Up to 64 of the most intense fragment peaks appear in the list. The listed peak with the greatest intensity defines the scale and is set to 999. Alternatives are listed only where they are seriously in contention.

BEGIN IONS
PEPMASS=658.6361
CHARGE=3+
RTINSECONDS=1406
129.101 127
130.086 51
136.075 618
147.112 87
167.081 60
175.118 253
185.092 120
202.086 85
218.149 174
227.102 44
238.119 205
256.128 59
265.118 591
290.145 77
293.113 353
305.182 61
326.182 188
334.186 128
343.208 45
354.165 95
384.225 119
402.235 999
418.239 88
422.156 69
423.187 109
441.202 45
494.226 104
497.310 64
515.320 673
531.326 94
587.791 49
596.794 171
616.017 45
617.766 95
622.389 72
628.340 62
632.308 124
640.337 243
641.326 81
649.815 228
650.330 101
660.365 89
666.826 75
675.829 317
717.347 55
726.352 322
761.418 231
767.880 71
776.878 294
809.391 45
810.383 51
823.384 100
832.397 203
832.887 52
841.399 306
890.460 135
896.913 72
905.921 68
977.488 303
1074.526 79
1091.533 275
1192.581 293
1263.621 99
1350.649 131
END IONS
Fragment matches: 136.08 [imm Y] | 175.12 [y1] | 265.12 [a2] | 290.15 [y2] | 293.11 [b2] | 418.24 [y3] | 422.16 [b3] | 531.33 [y4] | 587.79 [y10-H2O^2] | 596.79 [y10^2] | 632.31 [y11^2] | 660.37 [y5] | 666.83 [y12-H2O^2] | 675.83 [y12^2] | 717.35 [y13-H2O^2] | 726.35 [y13^2] | 761.42 [y6] | 767.88 [y14-H2O^2] | 776.88 [y14^2] | 832.40 [y15-H2O^2] | 832.89 [y15-NH3^2] | 841.40 [y15^2] | 890.46 [y7] | 896.91 [y16-H2O^2] | 905.92 [y16^2] | 977.49 [y8] | 1091.53 [y9] | 1192.58 [y10] | 1263.62 [y11] | 1350.65 [y12]
Putative peptide: YEETTSATNSETEIKDR (confident, 99%)
Modified residues: none
Molecular formula: C80H128N22O36
Matched intensity: 55%
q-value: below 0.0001
Stretches of unproven order: none

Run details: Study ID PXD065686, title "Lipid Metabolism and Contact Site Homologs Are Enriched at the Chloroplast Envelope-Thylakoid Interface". Species of origin: Lathyrus oleraceus. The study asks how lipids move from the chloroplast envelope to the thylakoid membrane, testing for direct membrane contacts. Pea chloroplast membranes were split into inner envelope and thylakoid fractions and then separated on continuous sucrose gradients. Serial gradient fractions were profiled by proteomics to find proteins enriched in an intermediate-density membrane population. Peptides were generated by digestion with trypsin. The instrument used was Orbitrap Eclipse.